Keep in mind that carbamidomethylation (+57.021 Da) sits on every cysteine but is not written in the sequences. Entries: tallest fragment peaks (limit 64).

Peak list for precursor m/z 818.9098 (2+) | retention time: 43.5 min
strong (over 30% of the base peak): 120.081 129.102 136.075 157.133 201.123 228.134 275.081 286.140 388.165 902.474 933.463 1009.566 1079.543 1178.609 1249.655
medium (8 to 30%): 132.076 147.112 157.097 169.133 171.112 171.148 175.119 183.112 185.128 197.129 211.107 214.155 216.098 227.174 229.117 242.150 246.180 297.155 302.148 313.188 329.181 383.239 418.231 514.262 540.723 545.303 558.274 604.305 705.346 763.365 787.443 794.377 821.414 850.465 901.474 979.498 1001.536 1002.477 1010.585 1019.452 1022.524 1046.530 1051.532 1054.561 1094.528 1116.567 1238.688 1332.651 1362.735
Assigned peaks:
175.119 → y1 +R
850.465 → y8
1022.524 → y10 +GD
1079.543 → y11 +G
1178.609 → y12 +V
1249.655 → y13 +A
1362.735 → y14 +L
275.081 → b2 +NC
388.165 → b3 +L
558.274 → b5 +AV
302.148 → y3-NH3
228.134 → AVG internal
136.075 → Imm-Y
Proposed peptides: {"NCLAVGGDAAYLISGR": 0.90}
Modifications: only the fixed ones | Calculated monoisotopic mass: 1635.8039 Da | Mass error: +0.7 ppm | Share of listed intensity explained: 28% | Backbone bonds with an ion: 7 of 15 | Protein match: Electron transfer flavoprotein small subunit (etfB, E6MI06) | Precursor neutral mass: 1635.805 Da | Order not shown by the fragments: N1-C2, G7-D8, A9-G15

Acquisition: Organisms in this study: Anaerostipes caccae and Pseudoramibacter alactolyticus. Conditions of this sample: material: cells; time: mid-exponential phase. The sample was digested using trypsin. Recorded with HCD fragmentation (instrument: Q Exactive).